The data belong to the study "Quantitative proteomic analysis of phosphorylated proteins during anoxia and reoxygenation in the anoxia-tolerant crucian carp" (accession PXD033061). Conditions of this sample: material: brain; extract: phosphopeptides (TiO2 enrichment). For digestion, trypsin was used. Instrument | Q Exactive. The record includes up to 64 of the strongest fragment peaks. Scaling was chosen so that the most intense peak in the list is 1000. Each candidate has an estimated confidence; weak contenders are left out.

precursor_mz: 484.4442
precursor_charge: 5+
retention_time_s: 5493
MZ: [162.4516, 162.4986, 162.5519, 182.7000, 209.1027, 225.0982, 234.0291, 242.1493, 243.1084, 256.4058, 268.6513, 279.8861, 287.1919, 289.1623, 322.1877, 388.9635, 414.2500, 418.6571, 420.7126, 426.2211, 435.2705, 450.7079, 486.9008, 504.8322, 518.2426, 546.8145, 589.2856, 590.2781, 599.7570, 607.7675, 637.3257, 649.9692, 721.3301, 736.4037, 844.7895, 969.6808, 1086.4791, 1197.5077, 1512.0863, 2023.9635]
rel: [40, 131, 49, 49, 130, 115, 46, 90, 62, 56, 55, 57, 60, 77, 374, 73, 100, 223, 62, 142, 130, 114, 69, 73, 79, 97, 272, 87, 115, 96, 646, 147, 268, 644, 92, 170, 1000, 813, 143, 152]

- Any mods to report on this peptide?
  No, none to report.

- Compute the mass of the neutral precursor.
  The value is 2417.185 Da, the product of (m/z − 1.00728) and 5.

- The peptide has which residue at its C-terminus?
  Arginine (R)

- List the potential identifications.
  AHLLSDVIQNLQADSSHYHNR - high

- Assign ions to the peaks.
  m/z 209.1027: b2
m/z 225.0982: internal SH
m/z 242.1493: internal IQ
m/z 243.1084: internal QN
m/z 289.1623: y2
m/z 322.1877: b3
m/z 426.2211: y3
m/z 435.2705: b4
m/z 450.7079: y7++
m/z 589.2856: y4
m/z 607.7675: y10++
m/z 637.3257: b6
m/z 721.3301: y12++
m/z 736.4037: b7
m/z 1086.4791: y9
m/z 1197.5077: y10-NH3